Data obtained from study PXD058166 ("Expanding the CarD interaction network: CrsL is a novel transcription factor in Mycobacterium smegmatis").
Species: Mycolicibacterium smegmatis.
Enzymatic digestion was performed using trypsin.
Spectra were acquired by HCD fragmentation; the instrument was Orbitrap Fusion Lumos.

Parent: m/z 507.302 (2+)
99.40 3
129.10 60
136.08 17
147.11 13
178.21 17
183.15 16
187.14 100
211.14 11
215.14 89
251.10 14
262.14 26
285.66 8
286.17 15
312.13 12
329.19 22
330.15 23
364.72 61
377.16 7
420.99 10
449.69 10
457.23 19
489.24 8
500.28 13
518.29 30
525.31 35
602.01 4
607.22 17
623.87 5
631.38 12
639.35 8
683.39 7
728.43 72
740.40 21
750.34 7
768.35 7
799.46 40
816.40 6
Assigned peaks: 147.11 y1 +K | 518.29 y6 | 631.38 y7 +I | 728.43 y8 +P | 364.72 y8++ | 799.46 y9 +A | 215.14 b2 +TL | 286.17 b3 +A | 129.10 y1-H2O | 500.28 y6-H2O | 187.14 a2 | 183.15 PI-CO internal | 211.14 PI internal
Peptide call: TLAPITAGAAK
Confidence: 0.99
Runners-up: none found
Modifications: none | Calculated monoisotopic mass: 1012.5917 Da | Intensity explained: 63% | Backbone bonds with an ion: 5 of 10 | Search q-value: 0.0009 | Taxon: Mycolicibacterium smegmatis | Precursor neutral mass: 1012.589 Da